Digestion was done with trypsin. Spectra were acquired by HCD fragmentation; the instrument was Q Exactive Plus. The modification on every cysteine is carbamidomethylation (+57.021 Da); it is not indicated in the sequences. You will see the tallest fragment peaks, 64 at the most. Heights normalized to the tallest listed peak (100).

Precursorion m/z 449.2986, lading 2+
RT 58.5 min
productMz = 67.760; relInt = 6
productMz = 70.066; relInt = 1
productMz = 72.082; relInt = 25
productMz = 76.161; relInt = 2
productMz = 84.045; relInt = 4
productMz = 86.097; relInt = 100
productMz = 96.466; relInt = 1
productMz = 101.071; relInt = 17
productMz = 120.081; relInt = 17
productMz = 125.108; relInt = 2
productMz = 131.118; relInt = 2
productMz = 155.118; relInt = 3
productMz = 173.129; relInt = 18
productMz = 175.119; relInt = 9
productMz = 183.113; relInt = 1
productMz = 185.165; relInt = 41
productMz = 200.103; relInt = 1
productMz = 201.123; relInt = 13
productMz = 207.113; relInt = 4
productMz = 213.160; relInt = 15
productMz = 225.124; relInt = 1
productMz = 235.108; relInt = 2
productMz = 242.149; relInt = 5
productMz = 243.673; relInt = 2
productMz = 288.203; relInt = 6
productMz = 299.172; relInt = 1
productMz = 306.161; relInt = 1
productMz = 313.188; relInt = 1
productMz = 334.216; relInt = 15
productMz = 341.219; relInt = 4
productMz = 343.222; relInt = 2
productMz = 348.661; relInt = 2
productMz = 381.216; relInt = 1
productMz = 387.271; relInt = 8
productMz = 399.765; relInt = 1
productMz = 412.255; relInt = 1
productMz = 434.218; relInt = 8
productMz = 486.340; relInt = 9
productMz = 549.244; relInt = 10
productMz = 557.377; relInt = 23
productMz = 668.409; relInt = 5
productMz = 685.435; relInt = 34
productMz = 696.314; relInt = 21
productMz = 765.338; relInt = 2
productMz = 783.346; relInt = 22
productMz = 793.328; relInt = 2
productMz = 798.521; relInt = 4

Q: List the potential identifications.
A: VLQAVVIR (confident)

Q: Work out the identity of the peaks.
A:
86.10,Imm-L/I
185.17,a2
685.44,y6
72.08,Imm-V
557.38,y5
101.07,Imm-Q
213.16,b2
175.12,y1
486.34,y4
387.27,y3
288.20,y2
668.41,y6-NH3
242.15,internal LQ
798.52,y7
341.22,b3
84.05,Imm-Q-NH3
343.22,y6(2+)
243.67,y4(2+)
399.77,y7(2+)
200.10,internal QA
299.17,internal QAV
313.19,internal LQA
412.26,b4
Likely also present: LSFDQMR, charge 2, m/z 448.72; its peaks: b2 201.12, y2 306.16, y3 434.22, y4 549.24, y5 696.31, y6 783.35